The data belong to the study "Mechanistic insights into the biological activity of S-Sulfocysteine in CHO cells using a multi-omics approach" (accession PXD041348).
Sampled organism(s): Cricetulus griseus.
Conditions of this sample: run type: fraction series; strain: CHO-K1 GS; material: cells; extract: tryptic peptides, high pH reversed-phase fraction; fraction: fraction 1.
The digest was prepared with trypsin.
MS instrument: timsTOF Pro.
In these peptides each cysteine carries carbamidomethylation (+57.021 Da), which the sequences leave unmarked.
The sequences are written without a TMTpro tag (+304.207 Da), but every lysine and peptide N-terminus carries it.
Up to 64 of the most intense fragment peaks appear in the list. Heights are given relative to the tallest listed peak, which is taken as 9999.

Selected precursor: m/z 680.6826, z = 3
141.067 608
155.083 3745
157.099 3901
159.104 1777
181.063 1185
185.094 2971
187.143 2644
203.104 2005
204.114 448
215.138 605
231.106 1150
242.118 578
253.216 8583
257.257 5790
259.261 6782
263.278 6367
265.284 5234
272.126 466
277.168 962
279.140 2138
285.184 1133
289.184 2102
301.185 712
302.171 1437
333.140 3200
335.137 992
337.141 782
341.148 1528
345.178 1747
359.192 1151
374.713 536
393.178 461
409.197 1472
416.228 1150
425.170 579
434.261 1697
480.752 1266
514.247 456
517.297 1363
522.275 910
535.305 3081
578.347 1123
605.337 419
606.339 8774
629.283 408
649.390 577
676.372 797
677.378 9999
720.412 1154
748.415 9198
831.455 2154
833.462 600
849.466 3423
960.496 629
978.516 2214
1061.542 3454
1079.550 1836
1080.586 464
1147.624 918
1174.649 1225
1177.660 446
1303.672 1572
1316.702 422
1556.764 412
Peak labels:
mz,ion
302.17,y3
359.19,y4
434.26,b1
535.31,b2
606.34,b3
677.38,b4
748.42,b5
849.47,b6
978.52,b7
1079.55,b8
517.30,b2-H2O
831.46,b6-H2O
960.50,b7-H2O
1061.54,b8-H2O
1303.67,b10-H2O
578.35,a3
Leading candidate: ETAAATETLESTTAGPSV
Match confidence: secure, 99%
Mods: only the fixed ones
Calculated monoisotopic mass: 2039.0231 Da
Error: +1.4 ppm
Intensity explained: 39%
Bond coverage: 10 of 17
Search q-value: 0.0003
Neutral mass: 2039.026 Da
Order not fixed by the main ion series: L9-A14, P16-V18